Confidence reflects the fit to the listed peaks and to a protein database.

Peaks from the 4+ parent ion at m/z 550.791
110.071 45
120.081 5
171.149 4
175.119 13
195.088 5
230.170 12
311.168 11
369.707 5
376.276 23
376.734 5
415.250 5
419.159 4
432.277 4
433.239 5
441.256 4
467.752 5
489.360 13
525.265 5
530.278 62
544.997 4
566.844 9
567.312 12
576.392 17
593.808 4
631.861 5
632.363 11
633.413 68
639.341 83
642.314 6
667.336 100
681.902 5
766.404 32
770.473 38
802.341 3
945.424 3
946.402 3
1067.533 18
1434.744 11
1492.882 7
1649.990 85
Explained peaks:
  667.336 b_4
  639.341 a_4
  633.413 y_4
  530.278 b_3
  110.071 Imm-H
  770.473 y_5
  766.404 b_5
  376.276 y_1
  1067.533 b_8
  576.392 y_3
  489.360 y_2
  567.312 y_8++
  230.170 intact tag
  1434.744 y_11
  642.314 b_10-H2O++
  376.734 y_5-H2O++
  525.265 b_8-H2O++
  195.088 HG internal
  415.250 b_2
  433.239 b_6++
  120.081 Imm-F
  467.752 b_7-H2O++
  441.256 y_6-H2O++
Sequences that fit: {"(tmt)-GQDHVVSDFSEHGSLK(tmt)": 0.99}
Modified residues: a TMT 6/10/11-plex tag on the N-terminus and a TMT 6/10/11-plex tag on K16
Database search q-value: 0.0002
Protein match: Delta-1-pyrroline-5-carboxylate synthase (ALDH18A1, A0A8P0NAS4)
Taxon: Canis lupus
Measured neutral mass: 2199.135 Da
Order not shown by the fragments: G1-Q2, S7-D8, F9-E11

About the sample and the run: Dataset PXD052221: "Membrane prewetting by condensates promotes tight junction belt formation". The sample was taken from Canis lupus familiaris. Time-resolved APEX2 proximity proteomics of ZO-1 in MDCK-II cells after a calcium switch, to follow how tight junction composition changes during belt assembly. Samples are compared with the calcium-depleted state (time zero) using TMT10plex labelling. Cleavage enzyme: trypsin. Acquisition was done on Orbitrap Fusion Lumos.